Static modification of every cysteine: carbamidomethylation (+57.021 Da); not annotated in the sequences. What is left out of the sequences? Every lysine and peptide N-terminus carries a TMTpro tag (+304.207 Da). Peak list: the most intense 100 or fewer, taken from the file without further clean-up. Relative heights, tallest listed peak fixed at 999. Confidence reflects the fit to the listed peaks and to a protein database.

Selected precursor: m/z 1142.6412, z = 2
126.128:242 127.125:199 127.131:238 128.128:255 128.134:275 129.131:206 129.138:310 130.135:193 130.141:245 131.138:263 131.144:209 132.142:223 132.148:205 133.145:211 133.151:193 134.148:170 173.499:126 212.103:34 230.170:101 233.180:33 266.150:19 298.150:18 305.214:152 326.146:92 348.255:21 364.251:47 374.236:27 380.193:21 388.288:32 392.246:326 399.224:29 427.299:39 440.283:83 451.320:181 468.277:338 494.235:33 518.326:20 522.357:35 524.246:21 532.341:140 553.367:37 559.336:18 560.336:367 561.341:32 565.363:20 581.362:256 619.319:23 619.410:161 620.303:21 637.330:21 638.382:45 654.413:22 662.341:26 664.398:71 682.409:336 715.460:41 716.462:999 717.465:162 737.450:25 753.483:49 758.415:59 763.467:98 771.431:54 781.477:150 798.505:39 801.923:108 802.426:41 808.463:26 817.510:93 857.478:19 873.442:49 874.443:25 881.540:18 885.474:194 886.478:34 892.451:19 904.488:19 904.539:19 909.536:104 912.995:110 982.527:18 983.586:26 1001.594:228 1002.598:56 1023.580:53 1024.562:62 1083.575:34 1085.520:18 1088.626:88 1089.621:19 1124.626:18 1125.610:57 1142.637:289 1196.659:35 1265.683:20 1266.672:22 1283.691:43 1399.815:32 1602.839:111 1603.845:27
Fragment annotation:
| m/z | ion |
|---|---|
| 451.320 | y1+ +K |
| 522.357 | y2+ +A |
| 619.410 | y3+ +P |
| 716.462 | y4+ +P |
| 817.510 | y5+ +T |
| 904.539 | y6+ +S |
| 1001.594 | y7+ +P |
| 1088.626 | y8+ +S |
| 1399.815 | y11+ +PTL |
| 392.246 | b1+ +S |
| 560.336 | b3+ +PA |
| 771.431 | b5+ +PN |
| 885.474 | b6+ +N |
| 982.527 | b7+ +P |
| 1083.575 | b8+ +T |
| 1196.659 | b9+ +L |
| 1283.691 | b10+ +S |
| 983.586 | y7-H2O+ |
| 1265.683 | b10-H2O+ |
| 1266.672 | b10-NH3+ |
| 364.251 | a1+ |
| 532.341 | a3+ |
| 857.478 | a6+ |
| 1142.637 | parent++ |
| 212.103 | int PN |
| 266.150 | int PAP |
| 326.146 | int PNN |
| 380.193 | int PAPN |
| 399.224 | int PTLS |
| 494.235 | int PAPNN |
| 524.246 | int PNNPT |
| 637.330 | int PNNPTL |
| 305.214 | tag ion |
| 126.128 | reporter |
| 127.125 | reporter |
| 127.131 | reporter |
| 128.128 | reporter |
| 128.134 | reporter |
| 129.131 | reporter |
| 129.138 | reporter |
| 130.135 | reporter |
| 130.141 | reporter |
| 131.138 | reporter |
| 131.144 | reporter |
| 132.142 | reporter |
| 132.148 | reporter |
| 133.145 | reporter |
| 133.151 | reporter |
| 134.148 | reporter |
| 561.341 | b3+ M+1 |
| 717.465 | y4+ M+1 |
| 886.478 | b6+ M+1 |
| 1002.598 | y7+ M+1 |
| 1089.621 | y8+ M+1 |
Proposed sequence: SPAPNNPTLSPSTPPAK 0.99
Modifications: only the fixed ones; Formula: C89[13C]14H168N22[15N]4O31; Monoisotopic mass: 2283.2720 Da; Mass error: -1.8 ppm; Intensity explained: 72%; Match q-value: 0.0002; Taxon: Rattus norvegicus; Precursor neutral mass: 2283.268 Da

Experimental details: The sample was prepared from Rattus norvegicus. Conditions of this sample: material: whole brain. Cleaved with trypsin. Spectra were recorded on Orbitrap Fusion using HCD fragmentation.